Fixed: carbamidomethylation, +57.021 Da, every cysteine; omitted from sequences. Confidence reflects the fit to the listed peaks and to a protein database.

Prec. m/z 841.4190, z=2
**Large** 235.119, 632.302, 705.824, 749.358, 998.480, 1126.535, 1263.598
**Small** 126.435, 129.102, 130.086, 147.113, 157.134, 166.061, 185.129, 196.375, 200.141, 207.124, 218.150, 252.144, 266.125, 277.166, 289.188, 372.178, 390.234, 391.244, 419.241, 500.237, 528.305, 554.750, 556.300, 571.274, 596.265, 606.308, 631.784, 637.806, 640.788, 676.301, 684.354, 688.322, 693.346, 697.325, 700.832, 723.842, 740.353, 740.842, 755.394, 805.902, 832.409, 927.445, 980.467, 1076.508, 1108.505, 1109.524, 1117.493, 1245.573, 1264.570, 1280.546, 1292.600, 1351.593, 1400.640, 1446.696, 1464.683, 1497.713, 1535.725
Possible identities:
1. ALPHHQASFSSETAAK (confidence 0.99)
Chemical formula: C73H112N22O24
Theoretical neutral mass: 1680.8220 Da
Mass error: +0.9 ppm
Matched intensity: 87%
Bond coverage: 13 of 15
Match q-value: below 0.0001
Protein match: glucan endo-1,3-beta-D-glucosidase (SMACR_03868, A0A8S8ZQ42)
Organism: Sordaria macrospora
Precursor neutral mass: 1680.823 Da
Cleavage: one end was not made by the enzyme
Fragment assignments: y1 = 147.113, y2 = 218.150, y3 = 289.188, y4 = 390.234, y6 = 606.308, y7 = 693.346, y9 = 927.445, y10 = 998.480, y11 = 1126.535, y12 = 1263.598, y12(2+) = 632.302, y13 = 1400.640, y13(2+) = 700.832, y14 = 1497.713, y14(2+) = 749.358, y15(2+) = 805.902, b2 = 185.129, b4 = 419.241, b5 = 556.300, b6 = 684.354, b7 = 755.394, b12 = 1292.600, b13(2+) = 697.325, b14 = 1464.683, b15 = 1535.725, y1-H2O = 129.102, y1-NH3 = 130.086, y2-H2O = 200.141, y10-H2O = 980.467, y11-NH3 = 1109.524, y12-H2O = 1245.573, y14-H2O(2+) = 740.353, y14-NH3(2+) = 740.842, b12-H2O(2+) = 637.806, b13-H2O(2+) = 688.322, b14-H2O = 1446.696, b14-H2O(2+) = 723.842, a2 = 157.134, a4 = 391.244, a5 = 528.305, precursor-H2O(2+) = 832.409, int. PH-CO = 207.124, int. PH = 235.119, int. HQ = 266.125, int. PHH = 372.178, int. PHHQ = 500.237, int. PHHQA = 571.274

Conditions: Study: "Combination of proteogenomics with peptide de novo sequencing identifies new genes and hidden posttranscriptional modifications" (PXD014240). The sample derives from Sordaria macrospora. Experimental condition: strain: R19027 (wild type); genotype: wild type; genome: PRJNA391581; material: mycelium; time: 7 days; medium: BMM liquid medium; method: trypsin digestion, pH 8. Protein cleavage by trypsin.